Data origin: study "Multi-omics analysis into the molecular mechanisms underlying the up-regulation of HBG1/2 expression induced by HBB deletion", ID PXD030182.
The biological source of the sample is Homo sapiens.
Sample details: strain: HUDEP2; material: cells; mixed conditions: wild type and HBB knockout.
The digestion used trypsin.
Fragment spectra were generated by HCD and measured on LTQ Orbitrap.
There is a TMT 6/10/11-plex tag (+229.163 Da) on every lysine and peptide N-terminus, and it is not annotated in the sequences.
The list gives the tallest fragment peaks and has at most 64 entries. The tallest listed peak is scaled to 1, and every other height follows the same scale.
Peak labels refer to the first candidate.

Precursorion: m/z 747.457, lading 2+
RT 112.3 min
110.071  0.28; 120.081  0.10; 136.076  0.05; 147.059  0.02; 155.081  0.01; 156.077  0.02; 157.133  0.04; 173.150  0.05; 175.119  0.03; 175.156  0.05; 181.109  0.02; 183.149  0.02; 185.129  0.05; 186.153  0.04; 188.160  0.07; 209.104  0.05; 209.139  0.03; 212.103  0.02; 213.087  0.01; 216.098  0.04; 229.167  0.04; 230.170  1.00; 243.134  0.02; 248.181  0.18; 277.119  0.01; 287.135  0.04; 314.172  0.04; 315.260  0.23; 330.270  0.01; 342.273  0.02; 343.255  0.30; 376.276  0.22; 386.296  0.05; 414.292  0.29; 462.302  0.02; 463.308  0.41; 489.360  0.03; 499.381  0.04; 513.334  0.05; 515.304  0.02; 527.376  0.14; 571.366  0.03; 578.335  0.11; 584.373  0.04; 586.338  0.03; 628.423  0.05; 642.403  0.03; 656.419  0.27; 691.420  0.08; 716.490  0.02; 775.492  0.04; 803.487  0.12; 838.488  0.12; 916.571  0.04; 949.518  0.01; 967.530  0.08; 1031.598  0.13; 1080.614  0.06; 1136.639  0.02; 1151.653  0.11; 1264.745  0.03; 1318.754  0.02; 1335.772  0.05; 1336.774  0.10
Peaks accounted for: 230.17 tag ion; 463.31 y(2); 343.26 b(1); 414.29 b(2); 656.42 b(4); 315.26 a(1); 376.28 y(1); 527.38 b(3); 1031.60 b(7); 838.49 y(5); 803.49 b(5); 1151.65 y(8); 578.34 y(3); 120.08 immonium F; 691.42 y(4); 967.53 y(6); 1080.61 y(7); 386.30 a(2); 628.42 a(4); 185.13 AL internal; 499.38 a(3); 916.57 b(6); 157.13 AL-CO internal; 775.49 a(5); 314.17 ALE internal; 243.13 LE internal; 949.52 y(6)-H2O; 277.12 EF internal
Rank 1: IALEFLDSK
Estimated confidence: 0.99
PTMs: only the fixed ones
Matched intensity: 72%
Bond coverage: 8 of 8
From protein: FAST kinase domain-containing protein 1, mitochondrial (FASTKD1, Q53R41)
Protein positions: 777-785
Taxon: Homo sapiens
Measured neutral mass: 1492.899 Da